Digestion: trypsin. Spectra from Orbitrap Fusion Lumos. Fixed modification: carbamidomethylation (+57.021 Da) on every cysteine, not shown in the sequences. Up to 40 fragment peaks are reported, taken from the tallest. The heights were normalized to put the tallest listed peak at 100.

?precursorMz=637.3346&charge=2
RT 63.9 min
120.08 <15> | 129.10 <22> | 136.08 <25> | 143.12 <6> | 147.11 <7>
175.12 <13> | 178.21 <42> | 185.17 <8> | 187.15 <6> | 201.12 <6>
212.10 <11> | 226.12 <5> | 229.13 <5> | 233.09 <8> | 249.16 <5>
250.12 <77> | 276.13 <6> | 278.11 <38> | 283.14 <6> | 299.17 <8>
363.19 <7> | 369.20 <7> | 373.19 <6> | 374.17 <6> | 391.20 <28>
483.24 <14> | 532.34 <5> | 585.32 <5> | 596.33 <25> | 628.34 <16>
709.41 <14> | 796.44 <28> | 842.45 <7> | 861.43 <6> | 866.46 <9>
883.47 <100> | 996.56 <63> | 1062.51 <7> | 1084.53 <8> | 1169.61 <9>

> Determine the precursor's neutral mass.
1272.655 Da, from (m/z − 1.00728) × 2.

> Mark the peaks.
y1 175.12; y3 369.20; y4 483.24; y5 596.33; y6 709.41; y7 796.44; y8 883.47; y9 996.56; b2 278.11; b3 391.20; y8-NH3 866.46; b3-H2O 373.19; b3-NH3 374.17; a2 250.12; precursor-H2O++ 628.34; int LS 201.12; imm. Y 136.08

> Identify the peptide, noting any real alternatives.
NYLSSILNHGR
Certainty: 99%

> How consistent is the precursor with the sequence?
A theoretical m/z of 637.3360 puts the error at -2.2 ppm.

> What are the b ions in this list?
b2 and b3.

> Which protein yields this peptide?
Tetratricopeptide repeat protein 7A (TTC7A, Q9ULT0), residues 104 to 114.

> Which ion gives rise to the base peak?
That's y8 at m/z 883.47, in other words the last 8 residues (SSILNHGR), charge 1+.